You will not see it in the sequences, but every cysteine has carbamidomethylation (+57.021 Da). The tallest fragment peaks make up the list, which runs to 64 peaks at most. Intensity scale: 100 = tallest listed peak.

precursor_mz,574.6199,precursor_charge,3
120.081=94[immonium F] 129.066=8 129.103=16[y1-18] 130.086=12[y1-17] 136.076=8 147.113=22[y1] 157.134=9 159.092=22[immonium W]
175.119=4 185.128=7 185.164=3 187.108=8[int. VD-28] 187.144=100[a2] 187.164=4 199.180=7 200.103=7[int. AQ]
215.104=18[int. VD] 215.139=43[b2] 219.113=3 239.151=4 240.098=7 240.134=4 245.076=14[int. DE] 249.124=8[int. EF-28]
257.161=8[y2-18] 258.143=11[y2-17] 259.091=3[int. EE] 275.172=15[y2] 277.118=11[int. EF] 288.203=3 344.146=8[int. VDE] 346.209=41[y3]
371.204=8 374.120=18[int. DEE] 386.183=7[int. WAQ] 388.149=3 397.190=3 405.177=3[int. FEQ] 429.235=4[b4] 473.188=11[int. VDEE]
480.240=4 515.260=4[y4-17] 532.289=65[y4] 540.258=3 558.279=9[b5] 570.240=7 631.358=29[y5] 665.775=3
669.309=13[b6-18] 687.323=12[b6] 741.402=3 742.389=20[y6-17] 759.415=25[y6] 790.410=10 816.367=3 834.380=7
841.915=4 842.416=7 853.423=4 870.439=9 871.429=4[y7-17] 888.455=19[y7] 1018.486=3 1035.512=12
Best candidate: TIVDEEFEQVWAQK
ID confidence: 99%
Other candidates: nothing close
Modifications: none | Explained intensity: 81% | Cleavages seen: 11 of 13 | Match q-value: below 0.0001 | Order taken from the database: T1-I2, V3-D4

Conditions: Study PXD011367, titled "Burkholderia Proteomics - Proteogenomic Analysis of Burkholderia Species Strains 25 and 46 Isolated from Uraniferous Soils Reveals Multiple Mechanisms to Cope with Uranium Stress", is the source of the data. The sample is from Burkholderia sp. H5.7(2011). Sample details: strain: SRS-46; genome: SAMN08567954; material: cells; treatment: untreated (no uranium); dose: 0 µM uranium; time: 1 day; medium: 4 M medium with 0.04% yeast extract. Protease for the digest: trypsin. The mass spectrometer used for acquisition was Q Exactive.